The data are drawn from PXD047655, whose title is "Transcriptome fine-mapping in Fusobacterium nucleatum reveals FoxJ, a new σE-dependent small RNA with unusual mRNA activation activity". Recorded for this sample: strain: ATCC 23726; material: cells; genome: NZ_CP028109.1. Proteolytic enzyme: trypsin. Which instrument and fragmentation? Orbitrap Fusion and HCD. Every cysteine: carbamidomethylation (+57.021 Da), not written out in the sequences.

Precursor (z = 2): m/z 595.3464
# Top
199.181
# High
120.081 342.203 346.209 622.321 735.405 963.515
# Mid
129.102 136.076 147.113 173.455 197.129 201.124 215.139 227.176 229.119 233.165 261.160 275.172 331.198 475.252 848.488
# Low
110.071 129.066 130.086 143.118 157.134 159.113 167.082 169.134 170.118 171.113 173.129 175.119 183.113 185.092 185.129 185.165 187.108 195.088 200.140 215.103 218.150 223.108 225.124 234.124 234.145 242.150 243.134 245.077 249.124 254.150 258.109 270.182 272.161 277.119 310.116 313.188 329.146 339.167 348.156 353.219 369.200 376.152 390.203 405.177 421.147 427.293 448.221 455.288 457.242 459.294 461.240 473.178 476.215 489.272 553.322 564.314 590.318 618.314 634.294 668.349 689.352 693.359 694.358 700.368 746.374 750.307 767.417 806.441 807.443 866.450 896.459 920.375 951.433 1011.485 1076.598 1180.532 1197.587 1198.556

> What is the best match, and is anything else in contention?
#1 LIDILFEAGAK	99%

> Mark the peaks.
199.18 -> a2; 342.20 -> b3; 120.08 -> immonium F; 963.52 -> y9; 346.21 -> y4; 622.32 -> y6; 735.41 -> y7; 227.18 -> b2; 129.10 -> y1-H2O; 233.17 -> int. LF-CO; 201.12 -> y2-NH3; 275.17 -> y3; 229.12 -> int. ID; 475.25 -> y5; 147.11 -> y1; 261.16 -> int. LF; 848.49 -> y8; 277.12 -> int. FE; 390.20 -> int. LFE; 130.09 -> y1-NH3; 457.24 -> y5-H2O; 489.27 -> int. DILF; 218.15 -> y2; 129.07 -> int. AG; 348.16 -> int. FEA; 1076.60 -> y10; 455.29 -> b4; 427.29 -> a4; 200.14 -> y2-H2O; 405.18 -> int. FEAG; 249.12 -> int. FE-CO; 461.24 -> int. LFEA; 258.11 -> int. EAG; 329.15 -> int. EAGA

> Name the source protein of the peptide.
Amidophosphoribosyltransferase (purF, D5RA29), residues 365 to 375.

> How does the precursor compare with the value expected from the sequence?
Using the theoretical m/z of 595.3450, one obtains an error of +2.4 ppm.

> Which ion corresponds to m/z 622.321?
The peak at m/z 622.321 is y6: the last 6 residues (FEAGAK), charge 1+.

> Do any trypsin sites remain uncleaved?
Zero.